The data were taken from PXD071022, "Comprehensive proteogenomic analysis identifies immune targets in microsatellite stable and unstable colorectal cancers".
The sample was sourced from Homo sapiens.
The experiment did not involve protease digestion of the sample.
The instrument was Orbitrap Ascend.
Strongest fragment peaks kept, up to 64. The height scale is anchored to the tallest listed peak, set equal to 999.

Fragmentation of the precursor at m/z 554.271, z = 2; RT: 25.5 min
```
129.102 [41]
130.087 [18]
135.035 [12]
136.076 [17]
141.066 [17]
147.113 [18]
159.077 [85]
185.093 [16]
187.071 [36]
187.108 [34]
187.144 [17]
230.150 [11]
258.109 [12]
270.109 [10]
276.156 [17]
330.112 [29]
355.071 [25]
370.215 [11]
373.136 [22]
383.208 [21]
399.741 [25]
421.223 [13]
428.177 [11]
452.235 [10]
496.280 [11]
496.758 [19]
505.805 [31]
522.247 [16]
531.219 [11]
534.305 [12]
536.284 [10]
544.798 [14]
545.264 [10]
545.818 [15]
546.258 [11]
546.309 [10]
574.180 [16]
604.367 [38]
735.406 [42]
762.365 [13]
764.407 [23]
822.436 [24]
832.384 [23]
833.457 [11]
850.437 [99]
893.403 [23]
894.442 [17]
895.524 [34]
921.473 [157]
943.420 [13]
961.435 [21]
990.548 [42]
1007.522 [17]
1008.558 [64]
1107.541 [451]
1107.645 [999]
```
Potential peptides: {"DAADMTKVEK": "99%"}
Modified residues: none | Elemental formula: C45H78N12O18S | Explained intensity: 40% | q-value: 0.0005 | Protein: Heat shock 70 kDa protein 4 (HSPA4, P34932) | Organism: Homo sapiens
Peak identities: 129.102: y1-H2O, 130.087: y1-NH3, 147.113: y1, 159.077: a2, 187.071: b2, 258.109: b3, 276.156: y2, 373.136: b4, 452.235: y8-H2O^2, 496.758: y9^2, 545.264: parent-H2O^2, 604.367: y5, 735.406: y6, 832.384: b8, 850.437: y7, 921.473: y8, 943.420: b9-H2O, 961.435: b9, 1107.541: parent